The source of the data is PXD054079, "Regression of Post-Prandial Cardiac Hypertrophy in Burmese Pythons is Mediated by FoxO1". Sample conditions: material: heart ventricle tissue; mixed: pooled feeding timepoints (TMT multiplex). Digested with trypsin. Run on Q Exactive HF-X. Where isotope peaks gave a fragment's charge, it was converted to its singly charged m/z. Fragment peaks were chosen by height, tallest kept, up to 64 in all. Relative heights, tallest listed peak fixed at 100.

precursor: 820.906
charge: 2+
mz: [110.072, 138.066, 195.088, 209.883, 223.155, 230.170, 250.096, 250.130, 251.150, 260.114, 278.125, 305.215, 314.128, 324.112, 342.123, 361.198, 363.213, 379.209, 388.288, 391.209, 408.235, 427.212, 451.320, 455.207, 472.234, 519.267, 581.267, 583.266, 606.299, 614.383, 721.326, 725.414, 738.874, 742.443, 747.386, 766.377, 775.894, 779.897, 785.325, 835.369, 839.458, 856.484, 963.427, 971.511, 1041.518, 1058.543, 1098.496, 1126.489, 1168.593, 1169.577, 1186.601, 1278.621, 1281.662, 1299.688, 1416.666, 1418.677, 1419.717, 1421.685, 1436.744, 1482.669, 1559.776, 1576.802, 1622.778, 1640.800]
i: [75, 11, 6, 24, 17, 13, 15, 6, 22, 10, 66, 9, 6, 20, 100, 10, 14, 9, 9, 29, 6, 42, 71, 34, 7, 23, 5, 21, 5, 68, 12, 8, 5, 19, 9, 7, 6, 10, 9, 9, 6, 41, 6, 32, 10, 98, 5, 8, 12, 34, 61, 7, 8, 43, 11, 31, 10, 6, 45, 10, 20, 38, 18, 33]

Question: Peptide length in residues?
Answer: The peptide is 11 residues long.

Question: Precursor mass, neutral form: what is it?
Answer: Using (m/z − 1.00728) × 2, the mass is 1639.797 Da.

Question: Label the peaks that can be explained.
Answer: 342.123 b3 | 1058.543 y6 | 110.072 imm H | 451.320 y1 | 614.383 y2 | 278.125 b3-CH4SO | 1186.601 y7 | 1436.744 y9 | 1299.688 y8 | 427.212 a4 | 856.484 y4 | 1169.577 y7-NH3 | 455.207 b4 | 1640.800 prec | 971.511 y5 | 391.209 b4-CH4SO | 519.267 b5-CH4SO | 251.150 int(HL) | 583.266 b5 | 324.112 b3-H2O | 742.443 y3 | 223.155 int(HL-CO) | 1168.593 y7-H2O | 721.326 b7-CH4SO | 1419.717 y9-NH3 | 1041.518 y6-NH3 | 305.215 tag ion | 785.325 b7 | 747.386 y10²⁺ | 835.369 b8-CH4SO | 379.209 int(HLQ) | 725.414 y3-NH3 | 1126.489 b10-CH4SO | 195.088 int(GH) | 314.128 a3 | 839.458 y4-NH3 | 963.427 b9-CH4SO | 606.299 b6-CH4SO | 738.874 y10-NH3²⁺

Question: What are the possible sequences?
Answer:
1) M(+15.99)GHLQSDNQYK(+304.21) (95%)

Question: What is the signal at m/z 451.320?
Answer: The peak at m/z 451.320 is assigned to y1, which represents the last residue (K), charge 1+.